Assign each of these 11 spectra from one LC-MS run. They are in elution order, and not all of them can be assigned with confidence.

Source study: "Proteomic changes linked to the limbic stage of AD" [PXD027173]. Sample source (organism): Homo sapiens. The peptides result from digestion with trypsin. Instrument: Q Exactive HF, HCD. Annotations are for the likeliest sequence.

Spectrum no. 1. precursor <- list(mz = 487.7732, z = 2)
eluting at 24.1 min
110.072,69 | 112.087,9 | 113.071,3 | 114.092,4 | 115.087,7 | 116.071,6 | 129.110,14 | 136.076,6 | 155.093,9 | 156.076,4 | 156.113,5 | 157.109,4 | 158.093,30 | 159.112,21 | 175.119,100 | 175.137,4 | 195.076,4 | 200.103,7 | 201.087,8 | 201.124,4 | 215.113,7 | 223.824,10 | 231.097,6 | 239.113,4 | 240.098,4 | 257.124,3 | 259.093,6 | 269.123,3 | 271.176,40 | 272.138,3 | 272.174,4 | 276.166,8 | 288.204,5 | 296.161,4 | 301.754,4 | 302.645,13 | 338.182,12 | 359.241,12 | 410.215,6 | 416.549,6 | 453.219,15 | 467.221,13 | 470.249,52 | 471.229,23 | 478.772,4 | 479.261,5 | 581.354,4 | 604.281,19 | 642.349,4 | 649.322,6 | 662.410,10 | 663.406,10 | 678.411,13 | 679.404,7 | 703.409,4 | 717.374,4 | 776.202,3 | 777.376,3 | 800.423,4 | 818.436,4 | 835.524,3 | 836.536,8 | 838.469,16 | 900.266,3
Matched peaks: y1 +R 175.12 | y7 703.41 | y8 +D 818.44 | b2 +RD 272.14 | b6 642.35 | b8 +AS 800.42 | y1-H2O 157.11 | y1-NH3 158.09 | parent-H2O(2+) 478.77 | parent-NH3(2+) 479.26 | imm. R-NH3 112.09
Top hit: RDSVLAASR
Confidence: low
Other possibilities: none in contention
Precursor neutral mass: 973.532 Da

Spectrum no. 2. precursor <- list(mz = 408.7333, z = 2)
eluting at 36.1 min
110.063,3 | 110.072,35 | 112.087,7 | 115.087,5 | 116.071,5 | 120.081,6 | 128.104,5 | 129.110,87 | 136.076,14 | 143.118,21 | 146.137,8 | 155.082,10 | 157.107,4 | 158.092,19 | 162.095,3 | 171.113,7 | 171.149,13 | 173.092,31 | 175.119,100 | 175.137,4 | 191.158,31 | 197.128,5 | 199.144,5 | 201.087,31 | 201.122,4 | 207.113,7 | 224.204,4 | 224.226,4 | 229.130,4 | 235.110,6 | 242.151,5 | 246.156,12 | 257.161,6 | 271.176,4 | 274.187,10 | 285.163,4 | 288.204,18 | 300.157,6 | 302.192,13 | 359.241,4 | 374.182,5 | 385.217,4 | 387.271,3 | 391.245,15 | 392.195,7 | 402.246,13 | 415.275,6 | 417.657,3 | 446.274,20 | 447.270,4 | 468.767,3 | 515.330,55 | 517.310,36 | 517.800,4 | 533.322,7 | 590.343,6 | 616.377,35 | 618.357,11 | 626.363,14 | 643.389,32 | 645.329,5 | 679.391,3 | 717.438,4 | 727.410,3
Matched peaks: y1 +R 175.12 | y2 +L 288.20 | y3 +A 359.24 | y4 +S 446.27 | y5 +A 517.31 | y6 +V 616.38 | b2 +AE 201.09 | b3 +V 300.16 | y1-H2O 157.11 | y1-NH3 158.09 | y2-NH3 271.18 | y7-H2O 727.41 | a2 173.09 | imm. R-NH3 112.09
Top hit: AEVASALR
Confidence: fairly high
Other possibilities: none in contention
Molecular formula: C34H61N11O12
Calculated mass: 815.4501 Da
Intensity explained: 36%
Precursor neutral mass: 815.452 Da

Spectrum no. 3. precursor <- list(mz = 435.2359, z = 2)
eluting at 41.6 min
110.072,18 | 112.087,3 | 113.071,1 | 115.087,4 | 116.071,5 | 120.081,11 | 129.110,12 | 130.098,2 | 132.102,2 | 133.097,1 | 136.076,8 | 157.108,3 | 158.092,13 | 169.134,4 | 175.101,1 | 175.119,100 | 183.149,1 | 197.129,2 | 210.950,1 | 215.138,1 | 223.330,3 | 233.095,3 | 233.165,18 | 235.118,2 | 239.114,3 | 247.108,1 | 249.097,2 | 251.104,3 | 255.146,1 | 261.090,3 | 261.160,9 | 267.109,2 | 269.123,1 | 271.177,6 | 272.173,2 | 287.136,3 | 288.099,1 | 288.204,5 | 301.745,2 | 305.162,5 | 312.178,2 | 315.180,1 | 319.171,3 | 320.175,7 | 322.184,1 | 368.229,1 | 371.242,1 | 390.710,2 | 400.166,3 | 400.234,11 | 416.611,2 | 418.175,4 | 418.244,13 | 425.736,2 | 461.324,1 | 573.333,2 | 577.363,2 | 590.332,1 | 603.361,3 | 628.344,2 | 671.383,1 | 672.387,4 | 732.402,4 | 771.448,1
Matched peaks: no ion series assigned
Top hit: unidentified
Precursor neutral mass: 868.457 Da

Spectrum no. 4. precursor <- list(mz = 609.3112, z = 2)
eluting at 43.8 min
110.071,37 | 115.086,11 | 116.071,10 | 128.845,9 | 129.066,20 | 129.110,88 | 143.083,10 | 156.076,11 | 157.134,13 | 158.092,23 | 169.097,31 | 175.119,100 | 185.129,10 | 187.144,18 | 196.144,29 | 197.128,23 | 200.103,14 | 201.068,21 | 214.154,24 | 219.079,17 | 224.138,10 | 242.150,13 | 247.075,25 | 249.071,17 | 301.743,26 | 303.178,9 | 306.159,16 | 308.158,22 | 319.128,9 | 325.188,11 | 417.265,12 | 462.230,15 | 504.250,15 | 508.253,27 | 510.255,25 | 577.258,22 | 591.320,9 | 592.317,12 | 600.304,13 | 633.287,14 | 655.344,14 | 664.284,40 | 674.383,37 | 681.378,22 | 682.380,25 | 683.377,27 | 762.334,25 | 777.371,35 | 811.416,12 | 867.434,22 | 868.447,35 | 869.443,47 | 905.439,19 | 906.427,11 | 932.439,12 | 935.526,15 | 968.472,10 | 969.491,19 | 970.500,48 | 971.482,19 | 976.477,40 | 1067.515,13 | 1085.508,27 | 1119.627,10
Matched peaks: y1 +R 175.12 | y4 +EAS 462.23 | y5 +D 577.26 | y6 +S 664.28 | y7 +I 777.37 | y8 +Q 905.44 | b2 +LA 185.13 | y1-NH3 158.09 | b8-H2O 867.43 | a2 157.13 | parent-H2O(2+) 600.30
Top hit: LAQQISDEASR
Confidence: fairly high
Other possibilities: none in contention
Molecular formula: C49H84N16O20
Calculated mass: 1216.6048 Da
Intensity explained: 22%
Precursor neutral mass: 1216.608 Da

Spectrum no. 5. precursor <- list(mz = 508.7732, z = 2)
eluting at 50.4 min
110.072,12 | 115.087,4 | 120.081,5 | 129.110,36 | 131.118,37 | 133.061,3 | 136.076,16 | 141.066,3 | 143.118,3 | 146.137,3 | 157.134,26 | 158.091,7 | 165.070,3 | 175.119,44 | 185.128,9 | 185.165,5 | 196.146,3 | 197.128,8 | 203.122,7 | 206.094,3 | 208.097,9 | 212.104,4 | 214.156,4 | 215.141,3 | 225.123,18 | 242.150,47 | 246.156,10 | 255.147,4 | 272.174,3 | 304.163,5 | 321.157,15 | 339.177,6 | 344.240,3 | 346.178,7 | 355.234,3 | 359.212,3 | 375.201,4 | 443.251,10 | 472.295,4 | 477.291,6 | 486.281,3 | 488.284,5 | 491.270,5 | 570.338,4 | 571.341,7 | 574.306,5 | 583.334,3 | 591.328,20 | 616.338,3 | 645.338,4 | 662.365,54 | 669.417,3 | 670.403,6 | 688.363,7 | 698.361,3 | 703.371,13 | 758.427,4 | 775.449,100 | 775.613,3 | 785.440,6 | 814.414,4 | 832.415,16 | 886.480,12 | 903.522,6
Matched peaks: y1 +R 175.12 | y2 +A 246.16 | y3 +E 375.20 | y4 +L 488.28 | y5 +Q 616.34 | y6 +S 703.37 | y7 +E 832.42 | b2 +AL 185.13 | y1-NH3 158.09 | y7-H2O 814.41 | a2 157.13
Top hit: ALESQLEAR
Confidence: fairly high
Other possibilities: none in contention
Molecular formula: C42H73N13O16
Calculated mass: 1015.5298 Da
Intensity explained: 20%
Precursor neutral mass: 1015.532 Da

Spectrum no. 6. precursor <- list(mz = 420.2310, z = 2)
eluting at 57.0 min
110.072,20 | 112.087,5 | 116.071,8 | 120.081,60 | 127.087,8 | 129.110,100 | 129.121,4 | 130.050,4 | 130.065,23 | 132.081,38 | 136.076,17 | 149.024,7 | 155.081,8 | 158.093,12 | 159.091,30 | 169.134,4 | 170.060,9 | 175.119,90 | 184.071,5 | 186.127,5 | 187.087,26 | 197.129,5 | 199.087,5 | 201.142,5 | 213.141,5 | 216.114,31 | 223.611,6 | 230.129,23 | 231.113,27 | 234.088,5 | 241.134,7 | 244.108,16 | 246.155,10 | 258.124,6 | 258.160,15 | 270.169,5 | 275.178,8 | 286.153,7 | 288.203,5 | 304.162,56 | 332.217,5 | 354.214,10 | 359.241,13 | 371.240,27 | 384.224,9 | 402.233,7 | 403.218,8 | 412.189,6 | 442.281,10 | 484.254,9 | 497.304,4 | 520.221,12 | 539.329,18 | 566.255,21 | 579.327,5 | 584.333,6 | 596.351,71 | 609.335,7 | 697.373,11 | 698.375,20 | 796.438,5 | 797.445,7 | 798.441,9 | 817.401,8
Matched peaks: y1 +R 175.12 | y3 +PV 371.24 | y4 +A 442.28 | y5 +P 539.33 | y5(2+) 270.17 | y6 +G 596.35 | b2 +GW 244.11 | y1-NH3 158.09 | y3-NH3 354.21 | y6-NH3 579.33 | a2 216.11 | imm. R-NH3 112.09 | imm. W 159.09
Top hit: GWGPAPVR
Confidence: fairly high
Other possibilities: none in contention
Molecular formula: C39H58N12O9
Calculated mass: 838.4450 Da
Intensity explained: 32%
Precursor neutral mass: 838.447 Da

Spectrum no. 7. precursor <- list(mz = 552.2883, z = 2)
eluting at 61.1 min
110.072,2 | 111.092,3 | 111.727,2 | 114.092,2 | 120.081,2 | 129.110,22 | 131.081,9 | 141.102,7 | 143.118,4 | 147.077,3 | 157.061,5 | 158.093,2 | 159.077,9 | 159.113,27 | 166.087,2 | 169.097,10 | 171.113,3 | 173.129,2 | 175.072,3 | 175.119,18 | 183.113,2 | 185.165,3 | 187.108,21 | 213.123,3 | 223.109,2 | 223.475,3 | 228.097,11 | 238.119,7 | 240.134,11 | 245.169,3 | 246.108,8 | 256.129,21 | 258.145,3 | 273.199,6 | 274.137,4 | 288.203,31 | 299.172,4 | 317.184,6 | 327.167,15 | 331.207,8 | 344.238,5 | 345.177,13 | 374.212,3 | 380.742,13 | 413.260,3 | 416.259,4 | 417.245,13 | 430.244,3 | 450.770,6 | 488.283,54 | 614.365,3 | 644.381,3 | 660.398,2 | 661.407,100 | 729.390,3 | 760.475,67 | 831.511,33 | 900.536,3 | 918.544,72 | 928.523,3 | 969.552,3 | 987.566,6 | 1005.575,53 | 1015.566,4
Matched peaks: y1 +R 175.12 | y4 +GPT 430.24 | y6 +AL 614.37 | y7 +D 729.39 | b2 +SS 175.07 | y1-NH3 158.09 | y6-NH3(2+) 299.17 | b2-H2O 157.06 | a2 147.08
Top hit: SSSLDALGPTR
Confidence: low
Other possibilities: none in contention
Precursor neutral mass: 1102.562 Da

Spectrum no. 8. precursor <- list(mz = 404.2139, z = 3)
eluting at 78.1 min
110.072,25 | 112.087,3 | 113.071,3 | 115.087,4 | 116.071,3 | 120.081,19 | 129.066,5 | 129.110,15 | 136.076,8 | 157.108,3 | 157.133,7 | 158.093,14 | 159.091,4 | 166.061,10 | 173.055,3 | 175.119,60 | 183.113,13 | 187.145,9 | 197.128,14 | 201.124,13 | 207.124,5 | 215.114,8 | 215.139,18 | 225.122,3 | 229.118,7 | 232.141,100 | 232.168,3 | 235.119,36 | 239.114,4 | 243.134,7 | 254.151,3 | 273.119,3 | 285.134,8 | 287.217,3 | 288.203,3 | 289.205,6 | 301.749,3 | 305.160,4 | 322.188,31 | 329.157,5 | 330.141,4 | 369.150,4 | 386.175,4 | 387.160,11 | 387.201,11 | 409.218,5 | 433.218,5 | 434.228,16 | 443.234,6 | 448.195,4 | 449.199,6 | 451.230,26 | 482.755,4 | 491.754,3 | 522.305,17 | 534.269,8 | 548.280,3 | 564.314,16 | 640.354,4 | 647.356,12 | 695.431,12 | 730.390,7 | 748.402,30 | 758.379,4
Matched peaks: y1 +R 175.12 | y4 +EVM 534.27 | y5 +L 647.36 | y6 +T 748.40 | y7(2+) +H 443.23 | b2 +LD 229.12 | y1-H2O 157.11 | y1-NH3 158.09 | y6-H2O 730.39 | y7-H2O(2+) 434.23 | y8-H2O(2+) 482.76 | a2 201.12 | imm. H 110.07 | imm. R-NH3 112.09
Top hit: LDPHTLEVMR
Confidence: fairly high
Other possibilities: none in contention
Molecular formula: C52H87N15O16S
Calculated mass: 1209.6176 Da
Intensity explained: 29%
Precursor neutral mass: 1209.620 Da

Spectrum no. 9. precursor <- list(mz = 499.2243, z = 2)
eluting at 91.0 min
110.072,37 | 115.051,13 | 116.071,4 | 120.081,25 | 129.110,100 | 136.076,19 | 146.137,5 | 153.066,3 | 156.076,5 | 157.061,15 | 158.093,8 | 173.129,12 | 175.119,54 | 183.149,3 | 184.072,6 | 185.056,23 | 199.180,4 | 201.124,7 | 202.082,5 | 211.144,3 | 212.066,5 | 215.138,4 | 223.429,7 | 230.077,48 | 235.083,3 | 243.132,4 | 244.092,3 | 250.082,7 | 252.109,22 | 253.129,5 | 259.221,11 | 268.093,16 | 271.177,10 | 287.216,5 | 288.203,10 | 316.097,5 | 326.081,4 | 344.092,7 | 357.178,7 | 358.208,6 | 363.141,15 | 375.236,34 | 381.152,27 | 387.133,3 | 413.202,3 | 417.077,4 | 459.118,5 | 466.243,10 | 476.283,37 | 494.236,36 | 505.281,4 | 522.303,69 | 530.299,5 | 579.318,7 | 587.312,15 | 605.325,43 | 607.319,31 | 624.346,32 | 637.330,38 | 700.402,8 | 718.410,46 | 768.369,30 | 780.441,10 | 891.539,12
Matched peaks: no ion series assigned
Top hit: unidentified
Precursor neutral mass: 996.434 Da

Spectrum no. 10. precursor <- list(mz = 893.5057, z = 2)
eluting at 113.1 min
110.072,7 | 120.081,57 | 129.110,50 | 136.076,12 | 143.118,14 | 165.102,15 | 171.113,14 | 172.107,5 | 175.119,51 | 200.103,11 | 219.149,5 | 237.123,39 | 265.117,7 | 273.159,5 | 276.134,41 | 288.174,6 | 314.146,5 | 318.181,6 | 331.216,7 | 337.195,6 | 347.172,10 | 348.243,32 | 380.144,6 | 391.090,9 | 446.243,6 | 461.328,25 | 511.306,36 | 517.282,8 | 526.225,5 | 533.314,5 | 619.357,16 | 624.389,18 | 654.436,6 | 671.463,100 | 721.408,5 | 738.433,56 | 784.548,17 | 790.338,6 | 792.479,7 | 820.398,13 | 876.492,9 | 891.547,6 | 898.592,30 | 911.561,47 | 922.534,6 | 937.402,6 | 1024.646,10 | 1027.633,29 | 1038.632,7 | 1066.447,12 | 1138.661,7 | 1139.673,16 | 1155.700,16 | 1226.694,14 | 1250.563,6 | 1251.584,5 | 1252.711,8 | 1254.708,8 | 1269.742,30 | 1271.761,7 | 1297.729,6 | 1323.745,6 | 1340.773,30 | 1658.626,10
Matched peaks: no ion series assigned
Top hit: unassigned
Precursor neutral mass: 1784.997 Da

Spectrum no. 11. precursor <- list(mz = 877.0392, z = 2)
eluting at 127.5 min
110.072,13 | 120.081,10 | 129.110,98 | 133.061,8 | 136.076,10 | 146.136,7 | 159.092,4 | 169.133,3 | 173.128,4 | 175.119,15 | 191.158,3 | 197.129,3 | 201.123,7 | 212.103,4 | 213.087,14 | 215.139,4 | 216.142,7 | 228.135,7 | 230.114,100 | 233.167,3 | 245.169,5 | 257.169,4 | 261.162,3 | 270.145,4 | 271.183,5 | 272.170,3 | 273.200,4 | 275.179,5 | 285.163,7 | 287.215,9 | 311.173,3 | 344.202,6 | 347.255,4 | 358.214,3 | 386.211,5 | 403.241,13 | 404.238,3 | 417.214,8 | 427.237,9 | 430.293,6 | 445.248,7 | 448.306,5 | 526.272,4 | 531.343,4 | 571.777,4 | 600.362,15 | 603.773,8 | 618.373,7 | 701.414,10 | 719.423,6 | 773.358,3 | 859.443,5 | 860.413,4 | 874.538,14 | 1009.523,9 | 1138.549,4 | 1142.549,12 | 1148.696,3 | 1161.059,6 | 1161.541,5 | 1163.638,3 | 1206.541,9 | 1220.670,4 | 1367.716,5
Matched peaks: no ion series assigned
Top hit: unknown
Precursor neutral mass: 1752.064 Da